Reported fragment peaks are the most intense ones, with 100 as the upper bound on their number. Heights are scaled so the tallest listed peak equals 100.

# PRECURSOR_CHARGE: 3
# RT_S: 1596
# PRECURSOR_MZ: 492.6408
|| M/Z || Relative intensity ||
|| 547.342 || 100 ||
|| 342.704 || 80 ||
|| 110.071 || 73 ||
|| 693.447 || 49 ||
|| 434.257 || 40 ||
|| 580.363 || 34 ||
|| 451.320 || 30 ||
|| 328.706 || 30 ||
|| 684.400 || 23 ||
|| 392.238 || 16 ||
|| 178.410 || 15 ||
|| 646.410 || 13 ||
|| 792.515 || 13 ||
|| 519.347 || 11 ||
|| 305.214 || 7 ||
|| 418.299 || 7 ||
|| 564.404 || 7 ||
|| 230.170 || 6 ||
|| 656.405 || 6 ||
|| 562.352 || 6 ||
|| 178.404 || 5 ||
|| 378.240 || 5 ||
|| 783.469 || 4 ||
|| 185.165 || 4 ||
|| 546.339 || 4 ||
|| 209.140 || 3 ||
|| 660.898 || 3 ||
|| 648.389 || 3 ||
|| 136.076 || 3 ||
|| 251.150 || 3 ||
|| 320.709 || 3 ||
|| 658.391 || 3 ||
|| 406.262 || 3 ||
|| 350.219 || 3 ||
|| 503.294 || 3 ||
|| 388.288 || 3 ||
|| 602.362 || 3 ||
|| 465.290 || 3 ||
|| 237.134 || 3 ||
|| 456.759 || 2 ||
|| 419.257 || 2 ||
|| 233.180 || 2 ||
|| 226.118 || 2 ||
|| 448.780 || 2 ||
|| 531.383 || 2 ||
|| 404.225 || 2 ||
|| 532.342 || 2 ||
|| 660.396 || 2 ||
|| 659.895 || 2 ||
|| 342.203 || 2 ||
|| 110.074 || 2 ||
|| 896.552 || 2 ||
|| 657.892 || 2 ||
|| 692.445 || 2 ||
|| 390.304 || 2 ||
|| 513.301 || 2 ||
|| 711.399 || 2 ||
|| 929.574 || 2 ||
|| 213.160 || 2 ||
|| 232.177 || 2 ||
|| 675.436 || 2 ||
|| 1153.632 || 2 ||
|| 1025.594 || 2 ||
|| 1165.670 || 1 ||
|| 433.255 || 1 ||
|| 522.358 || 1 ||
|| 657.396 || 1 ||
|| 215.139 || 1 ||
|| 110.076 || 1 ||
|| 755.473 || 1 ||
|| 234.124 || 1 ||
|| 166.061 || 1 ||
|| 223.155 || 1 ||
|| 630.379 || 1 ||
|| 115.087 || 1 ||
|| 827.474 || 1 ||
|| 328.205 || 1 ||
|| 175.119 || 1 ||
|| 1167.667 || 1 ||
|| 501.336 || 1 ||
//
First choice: [+304.2071]-LEHVLEK[+304.2071] (95%)
Modified residues: a TMTpro tag on the N-terminus and a TMTpro tag on K7
Calculated mass: 1474.9005 Da
Precursor error: +0.1 ppm
Share of listed intensity explained: 71%
Backbone bonds with an ion: 6 of 6
Protein match: Ras and Rab interactor 1 (RIN1, Q13671)
Protein positions: 428-434
Organism: Homo sapiens
Precursor neutral mass: 1474.901 Da
Stretches of unproven order: none
Peak labels:
- 110.07: immonium H
- 185.17: int(VL-CO)
- 209.14: int(HV-CO)
- 213.16: int(VL)
- 237.13: int(HV)
- 305.21: whole tag
- 342.20: int(VLE)
- 342.70: b3^2
- 350.22: int(HVL)
- 390.30: a1
- 392.24: b4^2
- 418.30: b1
- 448.78: b5^2
- 451.32: y1
- 465.29: y5^2
- 513.30: b6^2
- 519.35: a2
- 547.34: b2
- 562.35: y2-H2O
- 580.36: y2
- 656.41: a3
- 675.44: y3-H2O
- 684.40: b3
- 693.45: y3
- 755.47: a4
- 783.47: b4
- 792.52: y4
- 896.55: b5
- 929.57: y5
- 1025.59: b6

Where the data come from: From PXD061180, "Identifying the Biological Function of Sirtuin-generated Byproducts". Material from Homo sapiens was analysed. Experimental condition: strain: HCT116; material: cell lysate; extract: soluble fraction after 48-58 °C heat gradient; multiplexed treatments: water control, O-acetyl-ADP-ribose, ADP-ribose, nicotinamide, NAD, AMP (1 mM each). Protein cleavage by trypsin. Measured on Orbitrap Fusion Lumos (HCD).